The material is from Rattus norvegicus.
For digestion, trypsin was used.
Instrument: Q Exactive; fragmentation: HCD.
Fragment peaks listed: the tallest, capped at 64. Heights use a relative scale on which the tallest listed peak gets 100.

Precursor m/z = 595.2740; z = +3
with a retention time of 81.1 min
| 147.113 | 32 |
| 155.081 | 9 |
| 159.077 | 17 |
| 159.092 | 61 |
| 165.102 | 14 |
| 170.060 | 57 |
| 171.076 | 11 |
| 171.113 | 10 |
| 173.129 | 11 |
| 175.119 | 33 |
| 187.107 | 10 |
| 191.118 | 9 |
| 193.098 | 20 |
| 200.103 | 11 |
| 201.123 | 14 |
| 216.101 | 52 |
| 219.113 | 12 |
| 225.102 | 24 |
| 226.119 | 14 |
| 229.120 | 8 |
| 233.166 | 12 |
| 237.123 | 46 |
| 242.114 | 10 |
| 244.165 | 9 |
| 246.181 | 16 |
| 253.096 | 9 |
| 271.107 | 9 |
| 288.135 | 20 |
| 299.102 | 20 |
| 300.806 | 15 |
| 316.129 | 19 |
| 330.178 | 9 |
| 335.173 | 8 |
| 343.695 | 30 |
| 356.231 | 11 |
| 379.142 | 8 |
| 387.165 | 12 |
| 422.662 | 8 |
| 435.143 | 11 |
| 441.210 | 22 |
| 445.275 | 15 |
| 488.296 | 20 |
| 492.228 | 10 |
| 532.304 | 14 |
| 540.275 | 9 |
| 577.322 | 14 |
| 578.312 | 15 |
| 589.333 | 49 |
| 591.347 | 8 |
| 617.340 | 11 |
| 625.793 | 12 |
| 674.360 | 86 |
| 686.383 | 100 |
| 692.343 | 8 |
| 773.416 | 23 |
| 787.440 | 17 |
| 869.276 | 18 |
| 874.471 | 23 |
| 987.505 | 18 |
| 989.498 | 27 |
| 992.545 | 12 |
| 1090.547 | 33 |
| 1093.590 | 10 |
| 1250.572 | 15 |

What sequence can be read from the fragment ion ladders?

The precursor is at m/z 595.2740, its charge is 3+, and its neutral mass is 1782.800 Da.

Starting from water plus a proton (19.018), the y series reads from the C-terminus:
y1 175.119: +156.101 = R
y? 488.296: +313.177 = a gap that this step does not resolve
y? 617.340: +129.044 = E
y? 674.360: +57.020 = G
y? 787.440: +113.080 = L/I
y? 874.471: +87.031 = S
y? 989.498: +115.027 = D
y? 1090.547: +101.049 = T
y? 1250.572: +160.025 = C(+57.02)
From: last y ion; to: whole peptide (MH+); difference: 533.24 = a gap that this step does not resolve

With a proton (1.007) as the starting point, the b ladder from the N-terminus reads:
b2 316.129: +315.122 = a gap (could be E + W, in either order)
b3 387.165: +71.036 = A

The complement of y 1250.572 lies 147.08 from b 387.165: F

From these steps alone: [315.122]AFC[Carbamidomethyl]TDSLGE[313.177]R. L = Leu or Ile.

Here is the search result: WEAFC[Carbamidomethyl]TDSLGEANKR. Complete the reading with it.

The gap of 315.122 is WE, calculated 315.122.
The gap of 313.177 is ANK, calculated 313.175.
Calculated mass 1782.800 Da; observed 1782.800 Da.

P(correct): 0.99
Fragment matches: 175.119 [y1]; 488.296 [y4]; 617.340 [y5]; 674.360 [y6]; 787.440 [y7]; 874.471 [y8]; 989.498 [y9]; 1090.547 [y10]; 1250.572 [y11]; 625.793 [y11(2+)]; 316.129 [b2]; 387.165 [b3]; 288.135 [a2]; 379.142 [AFC[Carbamidomethyl] internal]; 159.092 [immonium W]